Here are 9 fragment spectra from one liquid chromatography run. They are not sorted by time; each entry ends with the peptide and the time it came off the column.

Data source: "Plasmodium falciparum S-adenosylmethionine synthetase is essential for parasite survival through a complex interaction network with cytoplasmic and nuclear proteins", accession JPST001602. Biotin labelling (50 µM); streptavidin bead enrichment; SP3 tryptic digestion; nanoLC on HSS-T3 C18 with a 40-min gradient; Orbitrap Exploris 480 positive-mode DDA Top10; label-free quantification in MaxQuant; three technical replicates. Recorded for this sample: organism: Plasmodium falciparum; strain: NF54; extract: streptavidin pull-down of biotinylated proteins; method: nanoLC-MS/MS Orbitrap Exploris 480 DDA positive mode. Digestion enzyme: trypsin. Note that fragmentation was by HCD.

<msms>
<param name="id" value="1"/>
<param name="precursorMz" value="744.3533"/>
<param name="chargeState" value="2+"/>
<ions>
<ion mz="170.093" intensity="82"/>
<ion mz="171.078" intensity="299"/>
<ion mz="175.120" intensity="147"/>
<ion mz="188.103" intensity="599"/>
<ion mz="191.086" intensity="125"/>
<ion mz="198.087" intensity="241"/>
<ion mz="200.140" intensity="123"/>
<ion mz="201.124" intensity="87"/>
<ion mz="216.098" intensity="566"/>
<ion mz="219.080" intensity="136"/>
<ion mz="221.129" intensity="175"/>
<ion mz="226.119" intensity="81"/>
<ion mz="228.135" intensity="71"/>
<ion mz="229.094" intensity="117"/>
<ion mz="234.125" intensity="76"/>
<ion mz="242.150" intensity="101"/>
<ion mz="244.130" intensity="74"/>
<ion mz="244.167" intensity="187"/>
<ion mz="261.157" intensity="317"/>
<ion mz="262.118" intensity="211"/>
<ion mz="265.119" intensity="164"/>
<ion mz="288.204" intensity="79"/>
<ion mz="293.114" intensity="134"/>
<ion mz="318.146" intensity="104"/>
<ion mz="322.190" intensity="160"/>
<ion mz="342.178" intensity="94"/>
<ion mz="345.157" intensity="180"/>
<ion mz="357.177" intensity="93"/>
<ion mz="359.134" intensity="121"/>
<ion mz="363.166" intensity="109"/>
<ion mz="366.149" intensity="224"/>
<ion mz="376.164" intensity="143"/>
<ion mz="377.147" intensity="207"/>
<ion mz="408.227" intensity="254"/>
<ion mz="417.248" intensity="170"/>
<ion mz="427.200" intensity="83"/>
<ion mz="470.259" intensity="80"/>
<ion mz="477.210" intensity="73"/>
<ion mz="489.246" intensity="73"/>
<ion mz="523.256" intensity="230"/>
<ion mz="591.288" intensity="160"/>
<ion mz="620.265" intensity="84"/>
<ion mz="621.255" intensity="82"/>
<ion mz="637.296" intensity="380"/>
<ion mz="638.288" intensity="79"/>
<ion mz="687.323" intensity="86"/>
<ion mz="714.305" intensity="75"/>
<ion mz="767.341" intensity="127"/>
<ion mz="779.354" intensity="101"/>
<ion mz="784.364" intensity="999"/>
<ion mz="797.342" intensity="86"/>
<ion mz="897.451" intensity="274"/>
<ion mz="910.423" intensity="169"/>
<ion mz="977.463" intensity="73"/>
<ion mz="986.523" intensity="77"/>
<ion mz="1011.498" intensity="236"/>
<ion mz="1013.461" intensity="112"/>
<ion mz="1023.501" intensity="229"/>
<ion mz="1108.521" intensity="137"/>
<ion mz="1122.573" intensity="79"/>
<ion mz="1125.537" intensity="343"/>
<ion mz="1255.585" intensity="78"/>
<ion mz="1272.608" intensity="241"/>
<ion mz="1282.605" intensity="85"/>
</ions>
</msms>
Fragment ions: y2 261.157, y3 408.227, y4 523.256, y5 637.296, y6 784.364, y7 897.451, y8 1011.498, y9 1125.537, y10 1272.608, y11++ 687.323, b2 216.098, b3 363.166, b4 477.210, y2-NH3 244.130, y5-NH3 620.265, y6-NH3 767.341, y9-NH3 1108.521, y10-NH3 1255.585, b2-H2O 198.087, b3-H2O 345.157, a2 188.103, internal-NI-CO 200.140, internal-NI 228.135, internal-NN 229.094, internal-FN-CO 234.125, internal-FN 262.118, internal-NNI 342.178, internal-FNN 376.164, internal-FND 377.147, internal-FNNI 489.246
Best match: NTFNNIFNDFNK [0.99]
RT (min): 34.6

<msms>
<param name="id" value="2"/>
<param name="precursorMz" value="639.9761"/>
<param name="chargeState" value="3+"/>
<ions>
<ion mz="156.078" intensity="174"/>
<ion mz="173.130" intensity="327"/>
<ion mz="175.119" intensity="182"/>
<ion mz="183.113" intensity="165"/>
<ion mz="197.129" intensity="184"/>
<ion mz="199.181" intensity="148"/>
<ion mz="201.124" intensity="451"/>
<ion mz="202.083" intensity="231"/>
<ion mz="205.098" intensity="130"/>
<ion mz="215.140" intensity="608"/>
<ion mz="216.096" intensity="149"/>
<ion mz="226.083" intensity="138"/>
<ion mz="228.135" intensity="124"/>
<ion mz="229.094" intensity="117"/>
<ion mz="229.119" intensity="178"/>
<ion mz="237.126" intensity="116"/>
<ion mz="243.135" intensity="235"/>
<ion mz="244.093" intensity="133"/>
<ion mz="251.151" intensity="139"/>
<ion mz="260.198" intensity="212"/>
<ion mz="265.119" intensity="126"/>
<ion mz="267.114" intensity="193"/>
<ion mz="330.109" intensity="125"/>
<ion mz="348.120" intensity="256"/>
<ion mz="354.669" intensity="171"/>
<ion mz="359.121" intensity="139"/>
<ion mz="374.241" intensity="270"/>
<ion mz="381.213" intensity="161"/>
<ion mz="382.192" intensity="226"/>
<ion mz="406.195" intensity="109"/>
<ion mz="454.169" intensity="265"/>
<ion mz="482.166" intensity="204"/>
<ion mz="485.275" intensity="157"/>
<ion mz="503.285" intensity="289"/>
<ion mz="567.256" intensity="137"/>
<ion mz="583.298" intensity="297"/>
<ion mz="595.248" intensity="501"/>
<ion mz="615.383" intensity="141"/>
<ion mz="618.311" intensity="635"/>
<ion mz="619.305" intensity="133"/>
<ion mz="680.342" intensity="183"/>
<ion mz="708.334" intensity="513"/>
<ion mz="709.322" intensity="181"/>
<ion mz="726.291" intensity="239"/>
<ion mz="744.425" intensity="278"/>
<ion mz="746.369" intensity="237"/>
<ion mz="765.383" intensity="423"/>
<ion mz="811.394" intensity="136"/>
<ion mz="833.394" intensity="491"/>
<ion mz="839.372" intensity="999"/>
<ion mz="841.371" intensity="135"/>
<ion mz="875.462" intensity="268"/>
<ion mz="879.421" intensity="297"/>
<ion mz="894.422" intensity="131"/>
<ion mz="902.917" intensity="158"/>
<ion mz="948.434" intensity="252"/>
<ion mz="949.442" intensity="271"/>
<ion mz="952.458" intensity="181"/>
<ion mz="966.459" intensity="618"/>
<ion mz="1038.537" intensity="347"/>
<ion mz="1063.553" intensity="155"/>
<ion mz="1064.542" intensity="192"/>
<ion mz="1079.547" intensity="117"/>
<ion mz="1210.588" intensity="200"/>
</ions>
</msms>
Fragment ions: y2 260.198, y3 374.241, y4 503.285, y5 618.311, y6 765.383, y7 879.421, y8 966.459, y9 1079.547, y10 1210.588, y15++ 902.917, b2 229.119, b5 595.248, b6 708.334, b6++ 354.669, b7 839.372, b8 952.458, y4-H2O 485.275, y8-H2O 948.434, y8-NH3 949.442, a2 201.124, a5 567.256, a6 680.342, internal-SN 202.083, internal-EN-H2O 226.083, internal-NI 228.135, internal-EN 244.093, internal-HL 251.151, internal-DEN 359.121, internal-HLM 382.192, internal-DNDH 482.166
Best match: IDNDHLMISNFDENIK [0.99]
RT (min): 30.4

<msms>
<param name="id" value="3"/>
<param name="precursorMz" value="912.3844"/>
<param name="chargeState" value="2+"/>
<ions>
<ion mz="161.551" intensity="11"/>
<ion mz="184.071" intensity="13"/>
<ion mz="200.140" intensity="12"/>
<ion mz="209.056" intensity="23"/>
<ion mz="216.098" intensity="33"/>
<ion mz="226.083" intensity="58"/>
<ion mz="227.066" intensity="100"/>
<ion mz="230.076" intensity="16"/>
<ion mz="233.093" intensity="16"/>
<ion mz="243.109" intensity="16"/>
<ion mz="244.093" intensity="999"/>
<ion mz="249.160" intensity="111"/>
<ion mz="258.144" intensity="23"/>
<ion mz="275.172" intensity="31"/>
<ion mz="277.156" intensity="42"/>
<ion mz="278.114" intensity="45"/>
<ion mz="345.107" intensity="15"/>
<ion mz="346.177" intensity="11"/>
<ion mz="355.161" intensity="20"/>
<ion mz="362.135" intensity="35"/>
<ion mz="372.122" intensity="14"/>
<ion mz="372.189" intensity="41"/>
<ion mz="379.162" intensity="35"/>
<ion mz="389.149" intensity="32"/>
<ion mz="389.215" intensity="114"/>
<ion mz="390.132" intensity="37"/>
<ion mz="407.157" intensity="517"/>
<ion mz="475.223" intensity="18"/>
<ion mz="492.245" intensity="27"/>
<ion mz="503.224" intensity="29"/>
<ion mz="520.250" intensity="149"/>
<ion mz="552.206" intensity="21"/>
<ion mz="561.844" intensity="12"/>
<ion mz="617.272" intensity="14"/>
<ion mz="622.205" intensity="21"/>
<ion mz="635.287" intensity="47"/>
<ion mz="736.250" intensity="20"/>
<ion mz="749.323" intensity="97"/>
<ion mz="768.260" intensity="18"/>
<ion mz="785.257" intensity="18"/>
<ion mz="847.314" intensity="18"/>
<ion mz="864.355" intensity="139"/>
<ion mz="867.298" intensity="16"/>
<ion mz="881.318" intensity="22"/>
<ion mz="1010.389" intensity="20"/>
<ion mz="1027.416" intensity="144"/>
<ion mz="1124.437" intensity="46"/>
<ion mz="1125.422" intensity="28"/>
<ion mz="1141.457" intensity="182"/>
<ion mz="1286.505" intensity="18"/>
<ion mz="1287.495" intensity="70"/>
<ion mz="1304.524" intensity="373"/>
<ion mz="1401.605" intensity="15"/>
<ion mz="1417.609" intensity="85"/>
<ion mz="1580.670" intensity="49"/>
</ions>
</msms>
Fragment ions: y2 275.172, y3 389.215, y5 635.287, y6 749.323, y7 864.355, y8 1027.416, y9 1141.457, y11 1417.609, y12 1580.670, b2 244.093, b3 407.157, b10 1304.524, y2-NH3 258.144, y3-NH3 372.189, y4-NH3 503.224, y5-H2O 617.272, y8-NH3 1010.389, y9-NH3 1124.437, b2-H2O 226.083, b2-NH3 227.066, b3-H2O 389.149, b3-NH3 390.132, b10-H2O 1286.505, b10-NH3 1287.495, a2 216.098, a3 379.162, internal-DN 230.076, internal-NQ 243.109, internal-YI-CO 249.160, internal-YI 277.156, internal-YN 278.114, internal-DND 345.107
Best match: DQYIYNYDNDMNQK [0.99]
RT (min): 23.6

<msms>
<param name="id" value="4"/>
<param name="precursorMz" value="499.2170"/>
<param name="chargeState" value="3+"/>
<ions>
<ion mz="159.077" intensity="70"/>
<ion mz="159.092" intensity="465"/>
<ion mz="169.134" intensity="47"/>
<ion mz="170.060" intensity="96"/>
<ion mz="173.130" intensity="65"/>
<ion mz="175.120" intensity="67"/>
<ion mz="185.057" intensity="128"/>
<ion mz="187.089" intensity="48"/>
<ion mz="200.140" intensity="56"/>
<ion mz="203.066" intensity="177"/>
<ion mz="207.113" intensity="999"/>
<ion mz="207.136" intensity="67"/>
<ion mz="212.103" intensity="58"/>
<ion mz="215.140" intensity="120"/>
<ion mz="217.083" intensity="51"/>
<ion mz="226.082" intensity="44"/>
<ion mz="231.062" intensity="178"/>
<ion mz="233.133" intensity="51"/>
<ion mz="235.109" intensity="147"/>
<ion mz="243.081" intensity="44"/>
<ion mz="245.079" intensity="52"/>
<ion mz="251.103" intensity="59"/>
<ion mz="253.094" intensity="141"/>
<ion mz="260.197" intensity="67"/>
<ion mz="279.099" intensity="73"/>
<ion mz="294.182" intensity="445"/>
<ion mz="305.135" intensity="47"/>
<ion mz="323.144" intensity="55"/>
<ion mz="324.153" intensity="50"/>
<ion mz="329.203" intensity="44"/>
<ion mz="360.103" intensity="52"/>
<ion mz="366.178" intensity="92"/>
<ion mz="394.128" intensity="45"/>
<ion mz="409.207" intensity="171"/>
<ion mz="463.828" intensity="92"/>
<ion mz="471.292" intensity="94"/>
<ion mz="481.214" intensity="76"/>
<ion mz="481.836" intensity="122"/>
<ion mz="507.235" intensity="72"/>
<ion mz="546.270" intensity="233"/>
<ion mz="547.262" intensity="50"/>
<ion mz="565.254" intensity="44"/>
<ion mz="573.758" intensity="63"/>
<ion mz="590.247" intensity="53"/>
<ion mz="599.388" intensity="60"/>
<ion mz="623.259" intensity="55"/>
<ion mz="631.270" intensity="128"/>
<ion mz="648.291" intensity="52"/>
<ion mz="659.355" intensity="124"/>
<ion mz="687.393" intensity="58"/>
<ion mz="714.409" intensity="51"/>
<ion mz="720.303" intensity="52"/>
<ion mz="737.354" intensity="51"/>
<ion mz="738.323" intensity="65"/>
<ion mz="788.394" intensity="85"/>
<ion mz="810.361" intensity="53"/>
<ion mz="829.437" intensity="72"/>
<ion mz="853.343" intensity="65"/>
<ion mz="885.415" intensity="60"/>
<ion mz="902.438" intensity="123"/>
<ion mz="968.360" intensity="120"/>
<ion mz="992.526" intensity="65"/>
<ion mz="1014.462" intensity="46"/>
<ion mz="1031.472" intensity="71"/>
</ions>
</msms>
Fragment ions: y2 294.182, y3 409.207, y4 546.270, y5 659.355, y6 788.394, y7 902.438, y8 1031.472, y9++ 573.758, y10++ 631.270, b2 235.109, y7-NH3 885.415, y8-NH3 1014.462, y8-H2O++ 507.235, y9-NH3++ 565.254, a2 207.113, internal-DD-CO 203.066, internal-DE-CO 217.083, internal-DD 231.062, internal-DE 245.079, internal-YD-CO 251.103, internal-HD 253.094, internal-YD 279.099, internal-DDE 360.103, internal-LHD 366.178, internal-YDD 394.128
Best match: AYDDENELHDFK [0.99]
RT (min): 21.2

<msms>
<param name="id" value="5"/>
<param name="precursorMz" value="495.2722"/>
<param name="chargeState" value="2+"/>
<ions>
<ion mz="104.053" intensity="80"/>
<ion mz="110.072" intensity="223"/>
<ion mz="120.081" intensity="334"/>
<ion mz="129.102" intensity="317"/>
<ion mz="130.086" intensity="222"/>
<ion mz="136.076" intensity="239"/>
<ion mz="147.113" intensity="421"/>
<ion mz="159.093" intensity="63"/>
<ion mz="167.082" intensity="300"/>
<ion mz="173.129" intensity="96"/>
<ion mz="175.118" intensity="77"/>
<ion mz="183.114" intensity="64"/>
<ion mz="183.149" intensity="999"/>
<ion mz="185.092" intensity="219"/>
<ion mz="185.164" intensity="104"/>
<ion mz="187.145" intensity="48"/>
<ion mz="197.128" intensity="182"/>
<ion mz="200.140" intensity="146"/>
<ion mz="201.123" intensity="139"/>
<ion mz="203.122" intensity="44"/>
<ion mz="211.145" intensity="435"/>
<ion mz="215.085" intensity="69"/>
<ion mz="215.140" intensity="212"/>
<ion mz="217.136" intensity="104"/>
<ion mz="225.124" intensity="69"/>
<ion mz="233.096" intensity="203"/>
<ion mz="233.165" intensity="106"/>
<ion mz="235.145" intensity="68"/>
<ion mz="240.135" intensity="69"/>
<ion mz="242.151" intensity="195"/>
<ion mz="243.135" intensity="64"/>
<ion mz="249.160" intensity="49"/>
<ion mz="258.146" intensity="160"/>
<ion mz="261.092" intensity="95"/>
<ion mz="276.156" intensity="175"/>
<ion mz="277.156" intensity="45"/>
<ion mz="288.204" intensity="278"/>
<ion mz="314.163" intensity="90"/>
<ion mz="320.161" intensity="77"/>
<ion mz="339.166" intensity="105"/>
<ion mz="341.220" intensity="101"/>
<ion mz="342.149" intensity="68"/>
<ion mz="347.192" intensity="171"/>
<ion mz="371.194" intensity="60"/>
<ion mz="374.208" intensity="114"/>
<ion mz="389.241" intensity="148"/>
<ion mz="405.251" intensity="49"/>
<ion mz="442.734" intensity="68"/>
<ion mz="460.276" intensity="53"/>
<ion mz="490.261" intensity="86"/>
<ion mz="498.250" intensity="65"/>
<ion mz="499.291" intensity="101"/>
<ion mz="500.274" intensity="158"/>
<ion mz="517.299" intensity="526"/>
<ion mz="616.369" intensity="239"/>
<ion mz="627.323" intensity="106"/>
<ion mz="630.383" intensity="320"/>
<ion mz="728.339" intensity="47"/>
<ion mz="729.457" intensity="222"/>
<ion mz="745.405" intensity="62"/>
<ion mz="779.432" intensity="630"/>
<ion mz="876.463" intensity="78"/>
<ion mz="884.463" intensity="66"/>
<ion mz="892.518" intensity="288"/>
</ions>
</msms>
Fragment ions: y1 147.113, y2 276.156, y3 389.241, y4 517.299, y5 630.383, y6 729.457, b2 261.092, y1-H2O 129.102, y1-NH3 130.086, y2-H2O 258.146, y4-H2O 499.291, y4-NH3 500.274, b3-H2O 342.149, a2 233.096, internal-VIQ 341.220, internal-QLE 371.194, imm. M 104.053
Best match: EMVIQLEK [0.99]
RT (min): 27.0

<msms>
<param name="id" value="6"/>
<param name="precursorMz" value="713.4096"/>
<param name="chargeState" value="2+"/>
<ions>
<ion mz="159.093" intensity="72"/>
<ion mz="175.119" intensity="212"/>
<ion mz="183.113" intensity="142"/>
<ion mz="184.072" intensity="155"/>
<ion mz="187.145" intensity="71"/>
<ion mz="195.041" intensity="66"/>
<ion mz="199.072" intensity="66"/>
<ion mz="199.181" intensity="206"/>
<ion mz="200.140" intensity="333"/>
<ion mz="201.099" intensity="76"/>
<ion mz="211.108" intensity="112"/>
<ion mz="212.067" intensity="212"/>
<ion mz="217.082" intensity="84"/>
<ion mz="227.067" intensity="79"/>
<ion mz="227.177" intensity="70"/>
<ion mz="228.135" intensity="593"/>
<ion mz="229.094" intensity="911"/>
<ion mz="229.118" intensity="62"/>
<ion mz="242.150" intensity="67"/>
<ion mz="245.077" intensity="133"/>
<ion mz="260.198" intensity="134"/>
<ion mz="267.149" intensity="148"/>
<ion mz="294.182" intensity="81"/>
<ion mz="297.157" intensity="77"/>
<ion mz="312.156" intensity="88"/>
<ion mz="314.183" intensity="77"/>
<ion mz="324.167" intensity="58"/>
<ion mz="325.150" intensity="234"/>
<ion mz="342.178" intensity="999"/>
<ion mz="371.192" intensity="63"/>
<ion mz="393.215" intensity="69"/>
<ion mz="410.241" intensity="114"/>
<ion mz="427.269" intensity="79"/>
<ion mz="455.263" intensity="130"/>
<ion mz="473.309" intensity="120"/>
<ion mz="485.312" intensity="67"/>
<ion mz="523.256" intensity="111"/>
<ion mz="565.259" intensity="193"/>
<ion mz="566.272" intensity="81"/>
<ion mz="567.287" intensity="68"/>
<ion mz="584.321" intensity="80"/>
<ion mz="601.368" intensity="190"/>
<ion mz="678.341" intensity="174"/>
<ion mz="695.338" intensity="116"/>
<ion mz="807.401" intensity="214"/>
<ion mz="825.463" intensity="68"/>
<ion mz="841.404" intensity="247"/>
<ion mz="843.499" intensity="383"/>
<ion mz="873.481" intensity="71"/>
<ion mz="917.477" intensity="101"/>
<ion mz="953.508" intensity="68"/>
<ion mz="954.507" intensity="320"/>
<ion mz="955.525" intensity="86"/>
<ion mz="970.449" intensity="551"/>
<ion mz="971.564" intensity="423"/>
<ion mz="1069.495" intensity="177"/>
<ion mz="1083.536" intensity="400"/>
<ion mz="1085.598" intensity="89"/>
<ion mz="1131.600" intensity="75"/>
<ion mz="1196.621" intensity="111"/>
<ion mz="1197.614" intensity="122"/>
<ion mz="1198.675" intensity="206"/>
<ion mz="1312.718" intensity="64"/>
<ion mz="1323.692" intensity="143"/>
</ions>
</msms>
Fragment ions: y2 260.198, y4 473.309, y5 601.368, y7 843.499, y8 971.564, y10 1198.675, y11 1312.718, b2 228.135, b3 342.178, b4 455.263, b8 953.508, b2-NH3 211.108, b3-H2O 324.167, b3-NH3 325.150, b6-NH3 695.338, a2 200.140, a3 314.183, a4 427.269, internal-LQ 242.150, internal-LQE 371.192
Best match: INNLQEIQNVIK [0.99]
Likely also present: NNLIEYISSTDR [z=2] - y1 175.119, b2 229.094, y5 565.259, y6 678.341, y7 841.404, y8 970.449, y9 1083.536, y10 1196.621
RT (min): 31.9

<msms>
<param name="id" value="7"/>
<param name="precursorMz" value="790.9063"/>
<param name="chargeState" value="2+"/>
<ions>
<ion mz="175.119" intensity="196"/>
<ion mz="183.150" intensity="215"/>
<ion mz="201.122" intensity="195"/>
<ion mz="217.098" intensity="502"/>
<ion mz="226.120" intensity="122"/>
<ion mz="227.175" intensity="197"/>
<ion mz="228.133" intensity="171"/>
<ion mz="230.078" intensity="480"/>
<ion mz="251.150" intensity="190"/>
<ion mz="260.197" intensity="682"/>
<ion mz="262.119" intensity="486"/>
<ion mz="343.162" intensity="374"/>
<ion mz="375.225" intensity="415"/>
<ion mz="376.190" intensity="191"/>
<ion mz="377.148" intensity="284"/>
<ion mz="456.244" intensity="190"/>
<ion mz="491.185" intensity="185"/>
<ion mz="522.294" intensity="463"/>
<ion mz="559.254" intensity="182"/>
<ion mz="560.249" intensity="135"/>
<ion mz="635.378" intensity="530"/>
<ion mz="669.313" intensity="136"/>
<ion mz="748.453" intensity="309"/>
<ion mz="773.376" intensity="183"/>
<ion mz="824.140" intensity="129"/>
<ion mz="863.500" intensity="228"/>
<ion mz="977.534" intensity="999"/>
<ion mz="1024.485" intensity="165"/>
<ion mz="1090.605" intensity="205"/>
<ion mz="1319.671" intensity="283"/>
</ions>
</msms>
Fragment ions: y2 260.197, y3 375.225, y4 522.294, y5 635.378, y6 748.453, y7 863.500, y8 977.534, y9 1090.605, y11 1319.671, b2 262.119, b3 377.148, b4 491.185, internal-IL 227.175, internal-NI 228.133, internal-ND 230.078, internal-DNI 343.162, internal-LFD 376.190, internal-INDI 456.244
Best match: FNDNINDILFDLK [0.99]
RT (min): 41.7

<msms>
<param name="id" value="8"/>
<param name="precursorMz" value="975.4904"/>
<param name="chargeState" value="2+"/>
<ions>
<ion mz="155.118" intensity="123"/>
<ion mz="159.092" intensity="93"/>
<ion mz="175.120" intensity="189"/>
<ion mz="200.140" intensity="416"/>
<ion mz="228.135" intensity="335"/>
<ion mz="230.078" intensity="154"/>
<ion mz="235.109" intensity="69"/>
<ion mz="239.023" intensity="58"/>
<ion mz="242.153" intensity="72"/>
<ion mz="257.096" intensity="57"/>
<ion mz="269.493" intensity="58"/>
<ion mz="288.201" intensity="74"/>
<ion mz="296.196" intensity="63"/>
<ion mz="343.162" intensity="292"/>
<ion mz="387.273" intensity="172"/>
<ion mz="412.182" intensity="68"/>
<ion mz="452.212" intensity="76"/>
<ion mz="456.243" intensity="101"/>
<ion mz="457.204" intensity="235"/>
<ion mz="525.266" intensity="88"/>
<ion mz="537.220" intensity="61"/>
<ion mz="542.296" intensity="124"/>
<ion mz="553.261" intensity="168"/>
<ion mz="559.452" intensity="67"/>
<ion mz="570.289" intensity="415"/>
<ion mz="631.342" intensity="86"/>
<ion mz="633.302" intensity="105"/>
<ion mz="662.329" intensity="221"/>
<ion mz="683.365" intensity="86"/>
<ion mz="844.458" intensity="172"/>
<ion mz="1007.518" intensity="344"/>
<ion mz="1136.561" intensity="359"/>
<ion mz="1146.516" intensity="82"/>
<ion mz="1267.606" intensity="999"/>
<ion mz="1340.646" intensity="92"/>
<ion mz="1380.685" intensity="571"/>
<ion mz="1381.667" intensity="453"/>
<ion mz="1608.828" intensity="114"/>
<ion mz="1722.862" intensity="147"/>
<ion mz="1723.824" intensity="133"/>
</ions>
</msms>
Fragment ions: y1 175.120, y2 288.201, y3 387.273, y5 631.342, y7 844.458, y8 1007.518, y9 1136.561, y10 1267.606, y11 1380.685, b2 228.135, b3 343.162, b4 457.204, b5 570.289, b6 683.365, b5-NH3 553.261, a2 200.140, a5 542.296, internal-DN 230.078, internal-IDNL 456.243
Best match: NIDNLIMEYNVEDVLR [0.99]
RT (min): 42.3

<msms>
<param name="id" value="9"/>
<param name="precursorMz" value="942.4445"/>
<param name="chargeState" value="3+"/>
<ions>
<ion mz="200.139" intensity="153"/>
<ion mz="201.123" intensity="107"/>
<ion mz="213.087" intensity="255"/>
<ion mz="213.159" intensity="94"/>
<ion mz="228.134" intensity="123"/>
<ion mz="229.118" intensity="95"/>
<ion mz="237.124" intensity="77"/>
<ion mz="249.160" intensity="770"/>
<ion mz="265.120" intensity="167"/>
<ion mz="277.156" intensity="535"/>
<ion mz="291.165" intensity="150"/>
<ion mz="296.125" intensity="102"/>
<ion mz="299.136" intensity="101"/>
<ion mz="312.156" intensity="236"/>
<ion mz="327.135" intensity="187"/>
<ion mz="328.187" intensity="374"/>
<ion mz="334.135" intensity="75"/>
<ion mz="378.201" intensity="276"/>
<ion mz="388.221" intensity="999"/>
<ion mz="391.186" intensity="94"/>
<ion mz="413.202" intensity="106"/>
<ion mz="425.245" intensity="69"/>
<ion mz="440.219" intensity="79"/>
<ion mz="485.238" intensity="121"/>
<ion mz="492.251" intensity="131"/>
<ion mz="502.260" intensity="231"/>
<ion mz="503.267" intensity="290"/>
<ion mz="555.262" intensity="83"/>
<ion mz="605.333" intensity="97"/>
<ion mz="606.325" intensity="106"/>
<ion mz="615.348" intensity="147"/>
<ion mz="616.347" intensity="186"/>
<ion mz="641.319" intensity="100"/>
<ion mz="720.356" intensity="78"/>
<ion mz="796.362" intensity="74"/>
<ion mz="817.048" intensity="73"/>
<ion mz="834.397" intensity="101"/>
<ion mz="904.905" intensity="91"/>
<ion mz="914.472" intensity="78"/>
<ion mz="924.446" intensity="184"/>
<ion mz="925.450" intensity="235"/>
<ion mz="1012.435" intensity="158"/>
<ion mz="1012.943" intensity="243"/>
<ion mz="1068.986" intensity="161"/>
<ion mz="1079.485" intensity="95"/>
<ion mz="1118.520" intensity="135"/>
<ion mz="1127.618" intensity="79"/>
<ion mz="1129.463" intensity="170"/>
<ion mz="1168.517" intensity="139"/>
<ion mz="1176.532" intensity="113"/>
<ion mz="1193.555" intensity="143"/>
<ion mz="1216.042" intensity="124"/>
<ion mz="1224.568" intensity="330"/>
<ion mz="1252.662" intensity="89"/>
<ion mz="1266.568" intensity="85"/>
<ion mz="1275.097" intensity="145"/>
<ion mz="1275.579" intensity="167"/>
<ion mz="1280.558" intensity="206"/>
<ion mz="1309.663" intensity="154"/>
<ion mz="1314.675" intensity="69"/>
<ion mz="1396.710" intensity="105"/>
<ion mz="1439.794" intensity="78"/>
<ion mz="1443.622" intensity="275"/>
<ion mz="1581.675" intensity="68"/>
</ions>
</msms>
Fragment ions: y3 291.165, y6 605.333, y7 720.356, y8 834.397, y10 1079.485, y12 1280.558, y13 1443.622, y18++ 1012.435, y19++ 1068.986, y20++ 1118.520, y23++ 1275.097, b2 277.156, b3 378.201, b21++ 1224.568, y23-NH3++ 1266.568, b21-NH3++ 1216.042, a2 249.160, internal-PDV 312.156, internal-DVI 328.187, internal-TPDV 413.202, internal-PDVITD 641.319, y18++ M+1 1012.943
Best match: IYTPDVITDLNHYSNNMNDLNSSGK [0.99]
RT (min): 33.6